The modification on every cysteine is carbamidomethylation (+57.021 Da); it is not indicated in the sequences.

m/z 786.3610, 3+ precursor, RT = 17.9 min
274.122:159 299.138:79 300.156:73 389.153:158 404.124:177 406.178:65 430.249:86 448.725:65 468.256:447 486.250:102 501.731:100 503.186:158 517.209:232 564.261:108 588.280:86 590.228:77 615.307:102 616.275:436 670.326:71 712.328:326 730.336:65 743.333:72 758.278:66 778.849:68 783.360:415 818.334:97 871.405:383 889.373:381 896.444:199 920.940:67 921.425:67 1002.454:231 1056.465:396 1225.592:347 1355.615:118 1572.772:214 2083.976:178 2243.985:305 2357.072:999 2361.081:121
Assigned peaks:
| m/z | ion |
|---|---|
| 468.256 | y4 |
| 712.328 | y6 |
| 783.360 | y7 |
| 896.444 | y8 |
| 448.725 | y8++ |
| 1056.465 | y9 |
| 564.261 | y10++ |
| 1355.615 | y12 |
| 871.405 | y16++ |
| 920.940 | y17++ |
| 2083.976 | y19 |
| 2243.985 | y20 |
| 274.122 | b2 |
| 389.153 | b3 |
| 517.209 | b4 |
| 616.275 | b5 |
| 818.334 | b7 |
| 889.373 | b8 |
| 1002.454 | b9 |
| 588.280 | a5 |
| 2357.072 | precursor |
| 300.156 | internal DAI |
| 404.124 | internal CDQ |
Possible identities:
* ICDQVSDAILDACLAEDPHSK	confident
PTMs: only the fixed ones
Chemical formula: C97H157N27O37S2
Calculated monoisotopic mass: 2356.0675 Da
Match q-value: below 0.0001
Protein match: S-adenosylmethionine synthase 1 (SAM1, P10659)
Location: 20-40
Organism: Saccharomyces cerevisiae
Measured neutral mass: 2356.061 Da
Order not fixed by the main ion series: S6-D7, L10-D11, E16-D17, P18-K21

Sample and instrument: Material from Saccharomyces cerevisiae was analysed. Peptides were produced with trypsin as the protease. The instrument used was timsTOF Pro.